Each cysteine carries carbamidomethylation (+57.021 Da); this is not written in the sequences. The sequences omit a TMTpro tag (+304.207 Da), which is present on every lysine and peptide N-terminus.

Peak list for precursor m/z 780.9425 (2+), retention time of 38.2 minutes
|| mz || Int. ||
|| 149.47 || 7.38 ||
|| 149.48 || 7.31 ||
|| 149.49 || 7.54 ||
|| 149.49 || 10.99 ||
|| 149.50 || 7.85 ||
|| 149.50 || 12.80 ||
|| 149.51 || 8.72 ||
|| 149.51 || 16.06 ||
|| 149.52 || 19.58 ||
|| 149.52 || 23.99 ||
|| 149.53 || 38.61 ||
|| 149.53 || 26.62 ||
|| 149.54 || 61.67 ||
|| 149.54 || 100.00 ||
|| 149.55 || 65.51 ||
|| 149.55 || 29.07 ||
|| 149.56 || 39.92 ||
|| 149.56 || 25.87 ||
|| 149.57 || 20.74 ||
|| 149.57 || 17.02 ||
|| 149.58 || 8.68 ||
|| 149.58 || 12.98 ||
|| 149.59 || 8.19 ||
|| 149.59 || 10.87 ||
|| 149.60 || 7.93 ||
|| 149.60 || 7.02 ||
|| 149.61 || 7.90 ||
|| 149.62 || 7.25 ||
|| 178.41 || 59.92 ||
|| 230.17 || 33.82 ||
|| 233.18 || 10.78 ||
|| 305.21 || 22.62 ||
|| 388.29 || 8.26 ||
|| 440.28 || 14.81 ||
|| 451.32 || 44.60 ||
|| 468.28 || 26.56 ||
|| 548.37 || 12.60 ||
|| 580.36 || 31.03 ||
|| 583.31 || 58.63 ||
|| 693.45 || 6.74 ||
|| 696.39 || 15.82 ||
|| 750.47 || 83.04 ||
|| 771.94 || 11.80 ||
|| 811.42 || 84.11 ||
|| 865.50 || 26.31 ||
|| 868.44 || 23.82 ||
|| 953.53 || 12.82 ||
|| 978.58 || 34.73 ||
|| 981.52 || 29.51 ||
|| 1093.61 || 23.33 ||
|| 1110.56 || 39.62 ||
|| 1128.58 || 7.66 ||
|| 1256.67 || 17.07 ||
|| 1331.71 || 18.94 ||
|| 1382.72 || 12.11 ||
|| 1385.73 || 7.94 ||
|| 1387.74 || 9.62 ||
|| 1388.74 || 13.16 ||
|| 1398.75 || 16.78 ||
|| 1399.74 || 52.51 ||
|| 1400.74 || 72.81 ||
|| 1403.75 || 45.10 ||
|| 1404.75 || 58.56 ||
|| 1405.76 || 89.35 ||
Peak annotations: whole tag (305.21), a1 (440.28), y1 (451.32), b1 (468.28), y2 (580.36), b2 (583.31), y3 (693.45), b3 (696.39), y4 (750.47), precursor-18^2 (771.94), b4 (811.42), y5 (865.50), b5 (868.44), a6 (953.53), y6 (978.58), b6 (981.52), y7 (1093.61), b7 (1110.56)
ID: YDLDGLEK, probability 0.99
Explained intensity: 34% | Bond coverage: 7 of 7 | Measured neutral mass: 1559.870 Da

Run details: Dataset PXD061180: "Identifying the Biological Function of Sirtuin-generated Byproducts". Species sampled: Homo sapiens. Conditions of this sample: strain: HCT116; material: cell lysate; extract: soluble fraction after 48-58 °C heat gradient; multiplexed treatments: water control, O-acetyl-ADP-ribose, ADP-ribose, nicotinamide, NAD, AMP (1 mM each). Enzymatic digestion was performed using trypsin. MS/MS on Orbitrap Fusion Lumos, fragmentation by HCD.